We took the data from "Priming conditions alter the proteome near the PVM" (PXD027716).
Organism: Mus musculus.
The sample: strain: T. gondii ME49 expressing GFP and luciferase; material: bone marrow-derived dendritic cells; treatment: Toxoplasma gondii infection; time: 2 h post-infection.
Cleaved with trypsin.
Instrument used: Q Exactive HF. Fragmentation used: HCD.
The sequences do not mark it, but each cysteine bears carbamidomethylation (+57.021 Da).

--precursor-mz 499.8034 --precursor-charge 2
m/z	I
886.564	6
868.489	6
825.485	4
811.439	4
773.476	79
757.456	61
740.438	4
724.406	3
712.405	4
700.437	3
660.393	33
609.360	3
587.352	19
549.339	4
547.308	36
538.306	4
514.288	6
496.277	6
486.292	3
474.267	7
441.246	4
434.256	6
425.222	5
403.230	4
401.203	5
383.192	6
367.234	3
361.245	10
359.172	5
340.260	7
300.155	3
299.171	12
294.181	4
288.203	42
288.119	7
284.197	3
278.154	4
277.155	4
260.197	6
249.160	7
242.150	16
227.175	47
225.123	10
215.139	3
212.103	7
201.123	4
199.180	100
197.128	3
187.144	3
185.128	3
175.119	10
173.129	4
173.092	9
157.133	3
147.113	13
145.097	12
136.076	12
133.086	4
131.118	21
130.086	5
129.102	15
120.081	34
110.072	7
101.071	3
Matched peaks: [(175.119, "y1 +R"), (288.203, "y2 +L"), (403.230, "y3 +D"), (474.267, "y4 +A"), (587.352, "y5 +L"), (294.181, "y5++"), (700.437, "y6 +I"), (757.456, "y7 +G"), (242.150, "b2 +LQ"), (299.171, "b3 +G"), (868.489, "y8-NH3"), (434.256, "y8-H2O++"), (225.123, "b2-NH3"), (284.197, "GIL internal"), (300.155, "LAD internal"), (101.071, "immonium Q")]
Top candidate: LQGILADLR (firm, 99%)
PTMs: none
Intensity explained: 26%
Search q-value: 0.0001
Observed mass: 997.592 Da
Order taken from the database: L1-Q2